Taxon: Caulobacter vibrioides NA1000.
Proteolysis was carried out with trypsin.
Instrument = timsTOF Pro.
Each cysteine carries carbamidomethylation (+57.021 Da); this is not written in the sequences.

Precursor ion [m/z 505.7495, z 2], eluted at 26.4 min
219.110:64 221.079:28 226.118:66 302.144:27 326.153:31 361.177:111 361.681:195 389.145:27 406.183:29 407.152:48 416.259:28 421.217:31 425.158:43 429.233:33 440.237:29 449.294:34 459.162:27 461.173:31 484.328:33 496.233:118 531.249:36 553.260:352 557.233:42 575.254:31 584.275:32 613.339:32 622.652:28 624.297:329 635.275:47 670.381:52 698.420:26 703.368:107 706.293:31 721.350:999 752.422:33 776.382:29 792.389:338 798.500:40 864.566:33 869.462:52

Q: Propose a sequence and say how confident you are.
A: AFAPAGFSDK (secure, 99%)

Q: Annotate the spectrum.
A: b_2 (219.11), int. PAG (226.12), y_7++ (361.18), int. GFSD (407.15), b_5-H2O (440.24), y_4 (496.23), y_5 (553.26), y_6 (624.30), y_7 (721.35), y_8 (792.39)

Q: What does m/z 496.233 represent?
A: Assignment for m/z 496.233: y_4, i.e. the last 4 residues (FSDK), charge 1+.

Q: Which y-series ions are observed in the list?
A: y4, y5, y6, y7 and y8.